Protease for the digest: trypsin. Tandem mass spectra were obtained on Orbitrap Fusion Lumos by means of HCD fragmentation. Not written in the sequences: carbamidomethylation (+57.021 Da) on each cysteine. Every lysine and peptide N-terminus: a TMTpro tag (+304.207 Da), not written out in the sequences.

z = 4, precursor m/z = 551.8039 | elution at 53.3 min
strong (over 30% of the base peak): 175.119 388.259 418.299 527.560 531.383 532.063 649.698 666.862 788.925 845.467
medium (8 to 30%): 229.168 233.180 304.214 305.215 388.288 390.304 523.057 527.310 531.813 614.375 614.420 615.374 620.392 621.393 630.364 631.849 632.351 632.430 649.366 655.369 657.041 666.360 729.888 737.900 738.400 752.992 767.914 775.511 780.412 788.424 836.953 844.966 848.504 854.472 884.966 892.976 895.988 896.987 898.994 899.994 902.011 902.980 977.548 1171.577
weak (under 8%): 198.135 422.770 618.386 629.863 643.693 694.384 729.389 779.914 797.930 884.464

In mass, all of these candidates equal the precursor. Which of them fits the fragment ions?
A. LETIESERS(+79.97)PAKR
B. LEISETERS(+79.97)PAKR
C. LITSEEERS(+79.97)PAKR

C
Per candidate, the matched b and y ions number 7 for A, 8 for B and 10 for C.

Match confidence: secure, 99%
Interpreted peaks: {"175.119": "y1", "304.214": "y2 2+", "305.215": "whole tag", "388.259": "y4 2+", "390.304": "a1", "418.299": "b1", "422.770": "y5-H3PO4 2+", "527.310": "p-H3PO4 4+", "531.383": "b2", "614.420": "b3-H2O", "629.863": "y8-H3PO4 2+", "630.364": "y8-H3PO4 2+ M+1", "631.849": "b8 2+", "632.351": "b8 2+ M+1", "632.430": "b3", "666.360": "b9-H3PO4 2+", "666.862": "b9-H3PO4 2+ M+1", "694.384": "y9-H3PO4 2+", "737.900": "y10-H3PO4 2+", "738.400": "y10-H3PO4 2+ M+1", "775.511": "y4", "788.424": "y11-H3PO4 2+", "844.966": "y12-H3PO4 2+", "848.504": "b5", "977.548": "b6"}